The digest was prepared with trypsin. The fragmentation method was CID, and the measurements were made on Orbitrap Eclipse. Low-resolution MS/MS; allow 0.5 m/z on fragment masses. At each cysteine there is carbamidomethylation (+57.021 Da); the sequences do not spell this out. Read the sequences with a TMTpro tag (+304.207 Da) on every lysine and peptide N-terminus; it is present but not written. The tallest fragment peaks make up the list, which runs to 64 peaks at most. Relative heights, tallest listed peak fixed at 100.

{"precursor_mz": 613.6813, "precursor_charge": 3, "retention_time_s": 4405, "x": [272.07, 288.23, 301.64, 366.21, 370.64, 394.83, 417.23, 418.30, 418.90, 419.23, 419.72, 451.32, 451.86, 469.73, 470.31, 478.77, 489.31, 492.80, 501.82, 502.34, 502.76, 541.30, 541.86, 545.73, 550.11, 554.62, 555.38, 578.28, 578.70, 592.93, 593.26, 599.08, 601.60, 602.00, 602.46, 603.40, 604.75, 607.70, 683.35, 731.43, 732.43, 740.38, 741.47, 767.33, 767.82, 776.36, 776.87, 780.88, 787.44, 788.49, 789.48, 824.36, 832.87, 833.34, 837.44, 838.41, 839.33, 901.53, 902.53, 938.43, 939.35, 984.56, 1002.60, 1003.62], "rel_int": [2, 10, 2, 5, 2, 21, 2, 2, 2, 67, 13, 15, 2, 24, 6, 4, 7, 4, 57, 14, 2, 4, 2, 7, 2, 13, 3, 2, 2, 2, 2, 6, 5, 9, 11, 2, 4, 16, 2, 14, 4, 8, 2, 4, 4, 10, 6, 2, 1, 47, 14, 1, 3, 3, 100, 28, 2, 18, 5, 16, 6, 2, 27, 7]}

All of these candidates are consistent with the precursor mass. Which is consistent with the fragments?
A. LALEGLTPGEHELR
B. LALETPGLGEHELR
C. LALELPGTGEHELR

A

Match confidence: 99%
Labelled peaks:
288.23 → y2
417.23 → y3
683.35 → y5
740.38 → y6
837.44 → y7
419.23 → y7^2
938.43 → y8
469.73 → y8^2
554.62 → y10^2
489.31 → b2
602.46 → b3
731.43 → b4
788.49 → b5
394.83 → b5^2
901.53 → b6
1002.60 → b7
501.82 → b7^2
776.36 → b12^2
832.87 → b13^2
545.73 → y10-H2O^2
984.56 → b7-H2O
492.80 → b7-H2O^2
541.30 → b8-H2O^2
451.32 → b6^2 or y12^3
607.70 → precursor-H2O^3
603.40 → b3 isotope
732.43 → b4 isotope
741.47 → y6 isotope
789.48 → b5 isotope
838.41 → y7 isotope
902.53 → b6 isotope
939.35 → y8 isotope
1003.62 → b7 isotope